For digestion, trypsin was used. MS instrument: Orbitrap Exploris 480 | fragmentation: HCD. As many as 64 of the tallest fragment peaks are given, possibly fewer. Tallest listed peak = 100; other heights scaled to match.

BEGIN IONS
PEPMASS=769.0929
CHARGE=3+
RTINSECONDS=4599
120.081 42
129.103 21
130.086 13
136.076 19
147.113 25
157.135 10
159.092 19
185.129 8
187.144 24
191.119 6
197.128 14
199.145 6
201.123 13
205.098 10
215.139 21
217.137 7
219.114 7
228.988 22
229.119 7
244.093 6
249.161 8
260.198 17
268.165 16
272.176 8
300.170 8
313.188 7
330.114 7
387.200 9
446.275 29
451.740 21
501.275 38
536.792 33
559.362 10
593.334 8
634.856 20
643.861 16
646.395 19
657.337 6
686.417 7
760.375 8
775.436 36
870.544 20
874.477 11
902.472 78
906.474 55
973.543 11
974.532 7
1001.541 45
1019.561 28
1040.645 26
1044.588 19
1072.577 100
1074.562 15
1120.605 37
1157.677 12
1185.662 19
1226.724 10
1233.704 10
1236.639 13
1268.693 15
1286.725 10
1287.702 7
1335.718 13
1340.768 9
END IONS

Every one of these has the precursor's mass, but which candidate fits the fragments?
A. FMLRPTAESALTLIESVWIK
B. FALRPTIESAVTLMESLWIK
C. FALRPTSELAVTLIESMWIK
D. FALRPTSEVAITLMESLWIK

Option D, FALRPTSEVAITLMESLWIK.

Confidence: 0.99
Peak assignments:
120.081,imm. F
129.103,y_1-H2O
130.086,y_1-NH3
147.113,y_1
157.135,AL-CO internal
159.092,imm. W
185.129,AL internal
187.144,IT-CO internal
191.119,a_2
197.128,IT-H2O internal
201.123,SL internal
215.139,IT internal
219.114,b_2
229.119,EV internal
260.198,y_2
272.176,LW-CO internal
300.170,LW internal
387.200,SLW internal
446.275,y_3
451.740,b_8²⁺
501.275,b_9²⁺
536.792,b_10²⁺
559.362,y_4
593.334,b_11²⁺
634.856,b_12-H2O²⁺
643.861,b_12²⁺
646.395,y_5
775.436,y_6
874.477,a_8
902.472,b_8
906.474,y_7
973.543,a_9
1001.541,b_9
1019.561,y_8
1044.588,a_10
1072.577,b_10
1120.605,y_9
1157.677,a_11
1185.662,b_11
1233.704,y_10
1268.693,b_12-H2O
1286.725,b_12
1287.702,y_11-NH3